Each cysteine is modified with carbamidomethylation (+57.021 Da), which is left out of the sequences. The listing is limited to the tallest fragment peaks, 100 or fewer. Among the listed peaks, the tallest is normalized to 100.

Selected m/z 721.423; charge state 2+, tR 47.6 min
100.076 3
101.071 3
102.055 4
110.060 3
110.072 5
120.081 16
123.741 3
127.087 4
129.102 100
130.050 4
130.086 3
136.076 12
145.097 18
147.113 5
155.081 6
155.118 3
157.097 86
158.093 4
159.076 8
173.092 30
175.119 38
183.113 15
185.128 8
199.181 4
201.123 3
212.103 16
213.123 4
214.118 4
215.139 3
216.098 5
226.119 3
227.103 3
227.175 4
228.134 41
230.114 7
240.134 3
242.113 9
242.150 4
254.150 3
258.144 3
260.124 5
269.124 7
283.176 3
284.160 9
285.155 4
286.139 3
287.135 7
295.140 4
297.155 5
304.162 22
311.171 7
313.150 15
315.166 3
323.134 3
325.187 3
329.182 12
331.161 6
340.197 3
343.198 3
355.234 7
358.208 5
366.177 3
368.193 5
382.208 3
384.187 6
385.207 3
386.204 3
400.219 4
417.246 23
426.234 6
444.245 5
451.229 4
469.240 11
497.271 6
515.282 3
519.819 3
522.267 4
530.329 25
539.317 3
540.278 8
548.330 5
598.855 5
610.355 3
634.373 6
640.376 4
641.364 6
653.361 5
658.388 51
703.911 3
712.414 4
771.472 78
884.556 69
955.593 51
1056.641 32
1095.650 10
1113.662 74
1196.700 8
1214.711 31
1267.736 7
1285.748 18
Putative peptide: GVATGTALLQLLER
Reliability: 0.99
Alternative assignments: none found
Mods: none | Molecular formula: C63H112N18O20 | Theoretical neutral mass: 1440.8300 Da | Matched intensity: 82% | Cleavages seen: 12 of 13 | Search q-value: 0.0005 | Source protein: Small ribosomal subunit protein uS4 (rpsD, B5Y961) | Protein's organism: Coprothermobacter proteolyticus
Ions assigned:
101.071 → Imm-Q
102.055 → Imm-E
129.102 → a2
145.097 → int(AT-CO)
155.081 → int(AT-H2O)
157.097 → b2
158.093 → y1-NH3
159.076 → int(TG)
173.092 → int(AT)
175.119 → y1
185.128 → int(AL)
199.181 → int(LL-CO)
212.103 → int(ATG-H2O)
227.175 → int(LL)
228.134 → b3
230.114 → int(ATG)
242.113 → int(TGT-H2O)
242.150 → int(LQ)
260.124 → int(TGT)
287.135 → y2-NH3
304.162 → y2
311.171 → b4-H2O
329.182 → b4
331.161 → int(ATGT)
343.198 → int(GTAL)
355.234 → int(LLQ)
358.208 → a5
368.193 → b5-H2O
386.204 → b5
400.219 → y3-NH3
417.246 → y3
469.240 → b6-H2O
519.819 → y9-H2O 2+
530.329 → y4
540.278 → b7-H2O
548.330 → y10-H2O 2+
598.855 → y11-H2O 2+
634.373 → y12-H2O 2+
640.376 → y5-H2O
641.364 → y5-NH3
653.361 → b8-H2O
658.388 → y5
712.414 → precursor-H2O 2+
771.472 → y6
884.556 → y7
955.593 → y8
1056.641 → y9
1095.650 → y10-H2O
1113.662 → y10
1196.700 → y11-H2O
1214.711 → y11
1267.736 → b13
1285.748 → y12

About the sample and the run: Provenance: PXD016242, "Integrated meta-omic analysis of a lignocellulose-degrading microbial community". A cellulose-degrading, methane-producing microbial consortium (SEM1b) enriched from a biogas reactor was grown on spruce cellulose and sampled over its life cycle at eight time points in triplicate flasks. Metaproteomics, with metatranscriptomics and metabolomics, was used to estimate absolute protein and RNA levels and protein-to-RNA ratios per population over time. Sample details: organism: SEM1b microbial consortium (Ruminiclostridium thermocellum, Coprothermobacter proteolyticus, Methanothermobacter thermautotrophicus and others); material: cells from culture; medium: spruce cellulose medium; time: 13 h. Digestion enzyme: trypsin. Instrument used: Q Exactive. Fragmentation used: HCD.